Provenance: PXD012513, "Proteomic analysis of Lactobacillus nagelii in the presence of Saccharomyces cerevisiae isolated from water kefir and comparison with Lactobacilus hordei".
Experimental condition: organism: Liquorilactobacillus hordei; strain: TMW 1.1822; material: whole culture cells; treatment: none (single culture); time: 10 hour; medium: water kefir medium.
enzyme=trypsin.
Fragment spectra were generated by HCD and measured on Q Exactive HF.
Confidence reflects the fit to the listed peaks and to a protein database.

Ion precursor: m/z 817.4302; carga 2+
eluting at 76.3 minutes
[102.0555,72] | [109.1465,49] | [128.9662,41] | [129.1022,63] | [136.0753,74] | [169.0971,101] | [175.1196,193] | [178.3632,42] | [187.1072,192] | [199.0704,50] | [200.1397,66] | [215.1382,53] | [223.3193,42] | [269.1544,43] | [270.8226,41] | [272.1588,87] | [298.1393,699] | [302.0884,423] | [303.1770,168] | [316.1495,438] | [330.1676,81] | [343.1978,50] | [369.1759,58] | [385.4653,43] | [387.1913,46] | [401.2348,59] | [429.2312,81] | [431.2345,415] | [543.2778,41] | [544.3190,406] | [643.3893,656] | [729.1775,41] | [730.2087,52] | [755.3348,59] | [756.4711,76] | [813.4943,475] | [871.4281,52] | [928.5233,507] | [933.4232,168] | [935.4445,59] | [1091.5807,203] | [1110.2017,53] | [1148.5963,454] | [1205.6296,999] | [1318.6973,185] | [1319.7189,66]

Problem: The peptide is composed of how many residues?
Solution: It has 15 residues.

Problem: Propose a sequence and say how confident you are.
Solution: VSELGGYDGIVIQQR
Confidence: 99%

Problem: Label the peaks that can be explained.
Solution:
| m/z | ion |
|---|---|
| 102.06 | immonium E |
| 136.08 | immonium Y |
| 169.10 | b2-H2O+ |
| 175.12 | y1+ |
| 187.11 | b2+ |
| 298.14 | b3-H2O+ |
| 303.18 | y2+ |
| 316.15 | b3+ |
| 330.17 | internal SEL |
| 429.23 | b4+ |
| 431.23 | y3+ |
| 543.28 | b6+ |
| 544.32 | y4+ |
| 643.39 | y5+ |
| 756.47 | y6+ |
| 813.49 | y7+ |
| 928.52 | y8+ |
| 1091.58 | y9+ |
| 1148.60 | y10+ |
| 1205.63 | y11+ |
| 1318.70 | y12+ |

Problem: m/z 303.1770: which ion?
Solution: m/z 303.1770: y2+, the last 2 residues (QR), charge 1+.

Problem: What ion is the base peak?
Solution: m/z 1205.6296 = y11+; the last 11 residues (GGYDGIVIQQR), charge 1+.

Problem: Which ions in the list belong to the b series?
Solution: b2, b3, b4 and b6.

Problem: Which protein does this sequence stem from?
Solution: Lactate dehydrogenase (BSQ49_02390, A0A3Q8CBB8, Liquorilactobacillus hordei), residues 39 to 53.